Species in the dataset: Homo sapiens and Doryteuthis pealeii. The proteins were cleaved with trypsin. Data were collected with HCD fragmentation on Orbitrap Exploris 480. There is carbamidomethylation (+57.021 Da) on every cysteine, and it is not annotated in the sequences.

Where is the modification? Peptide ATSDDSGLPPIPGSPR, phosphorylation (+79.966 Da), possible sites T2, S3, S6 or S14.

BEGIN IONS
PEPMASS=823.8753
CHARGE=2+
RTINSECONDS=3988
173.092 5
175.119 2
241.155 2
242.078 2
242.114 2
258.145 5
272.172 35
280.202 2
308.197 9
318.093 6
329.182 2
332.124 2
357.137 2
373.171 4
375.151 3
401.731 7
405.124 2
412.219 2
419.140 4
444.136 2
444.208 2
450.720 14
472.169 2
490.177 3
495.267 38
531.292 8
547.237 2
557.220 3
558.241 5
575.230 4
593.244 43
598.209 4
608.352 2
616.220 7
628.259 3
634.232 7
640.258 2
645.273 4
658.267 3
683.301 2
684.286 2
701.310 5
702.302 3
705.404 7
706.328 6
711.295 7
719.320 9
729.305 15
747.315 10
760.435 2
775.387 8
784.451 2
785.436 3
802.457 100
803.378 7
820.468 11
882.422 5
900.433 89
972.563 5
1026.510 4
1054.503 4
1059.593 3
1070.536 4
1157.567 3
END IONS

The answer is S14, corresponding to ATSDDSGLPPIPGS[Phospho]PR. The fragment evidence, y8++ at 450.720, y5+ at 593.244 and y8+ at 900.433, agrees with S14 but not with S6. With the modification on S14 there is a fit to y8++ at 450.720, y5+ at 593.244 and y8+ at 900.433; with it on S3 there is not. For y8++ at 450.720, y5+ at 593.244 and y8+ at 900.433, S14 gives a match and placement on T2 gives none.

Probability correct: 99%
Labelled peaks:
802.46: y8-H3PO4+
900.43: y8+
593.24: y5+
495.27: y5-H3PO4+
272.17: y2+
729.31: b8-H2O+
450.72: y8++
747.32: b8+
719.32: a8+
308.20: int(LPP)
616.22: b7-H2O+
634.23: b7+
705.40: y7-H3PO4+
401.73: y8-H3PO4++
803.38: y7+
318.09: int(SDD)
706.33: y6+
882.42: y8-H2O+
972.56: y10-H3PO4+
258.15: int(SGL)
173.09: b2+
575.23: y5-H2O+
1054.50: b11+
419.14: int(TSDD)
1070.54: y10+
1026.51: a11+
373.17: int(DSGL)
1059.59: y11-H3PO4+
490.18: b5+
375.15: b4+
1157.57: y11+
175.12: y1+
242.11: b3-H2O+
357.14: b4-H2O+
405.12: int(SDDS)
472.17: b5-H2O+
608.35: y6-H3PO4+